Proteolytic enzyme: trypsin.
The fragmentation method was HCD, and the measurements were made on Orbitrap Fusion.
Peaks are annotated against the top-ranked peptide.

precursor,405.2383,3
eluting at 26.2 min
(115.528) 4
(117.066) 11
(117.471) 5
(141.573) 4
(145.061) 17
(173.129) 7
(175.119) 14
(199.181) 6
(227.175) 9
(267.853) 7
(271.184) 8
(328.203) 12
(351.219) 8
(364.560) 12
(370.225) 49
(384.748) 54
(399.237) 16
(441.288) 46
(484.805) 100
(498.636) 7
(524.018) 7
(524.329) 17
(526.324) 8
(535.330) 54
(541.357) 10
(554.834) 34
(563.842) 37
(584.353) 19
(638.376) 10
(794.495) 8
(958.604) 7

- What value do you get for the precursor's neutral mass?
  1212.693 Da, i.e. (m/z − 1.00728) × 3.

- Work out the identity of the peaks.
  - y8²⁺, 484.805
- y6²⁺, 384.748
- y9²⁺, 535.330
- y7²⁺, 441.288
- y10²⁺, 563.842
- y10-H2O²⁺, 554.834
- b2, 145.061
- y4-NH3, 524.329
- prec-H2O³⁺, 399.237
- y1, 175.119
- y5²⁺, 328.203
- a2, 117.066
- y5-NH3, 638.376
- y4, 541.357
- LL internal, 227.175
- y4²⁺, 271.184
- y9-H2O²⁺, 526.324
- LL-CO internal, 199.181

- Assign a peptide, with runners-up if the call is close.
  SGTSLLNPLRR (high)

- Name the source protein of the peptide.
  Putative peptidase (FEAC_01050, A0A0D8FXW7), residues 131 to 141.